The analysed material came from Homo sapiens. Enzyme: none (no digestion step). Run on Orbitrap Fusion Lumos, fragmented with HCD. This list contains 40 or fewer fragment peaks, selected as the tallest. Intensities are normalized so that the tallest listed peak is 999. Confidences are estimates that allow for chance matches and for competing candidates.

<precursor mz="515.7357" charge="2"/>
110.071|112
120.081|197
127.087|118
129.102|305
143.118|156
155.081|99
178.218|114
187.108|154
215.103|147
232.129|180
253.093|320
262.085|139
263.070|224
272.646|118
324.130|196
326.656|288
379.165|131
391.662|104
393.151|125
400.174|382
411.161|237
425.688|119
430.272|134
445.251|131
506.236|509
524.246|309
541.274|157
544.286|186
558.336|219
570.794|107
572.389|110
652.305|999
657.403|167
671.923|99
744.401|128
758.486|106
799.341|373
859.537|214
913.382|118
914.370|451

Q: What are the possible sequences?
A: DHASIQM[Oxidation]NV
Certainty: 99%
Alternatives: none

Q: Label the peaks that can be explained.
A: 232.129 (y_2+), 379.165 (y_3+), 253.093 (b_2+), 324.130 (b_3+), 411.161 (b_4+), 524.246 (b_5+), 652.305 (b_6+), 326.656 (b_6++), 799.341 (b_7+), 400.174 (b_7++), 913.382 (b_8+), 215.103 (y_2-NH3+), 393.151 (b_4-H2O+), 506.236 (b_5-H2O+), 391.662 (b_7-NH3++), 262.085 (int(M[Oxidation]N)), 110.071 (imm. H)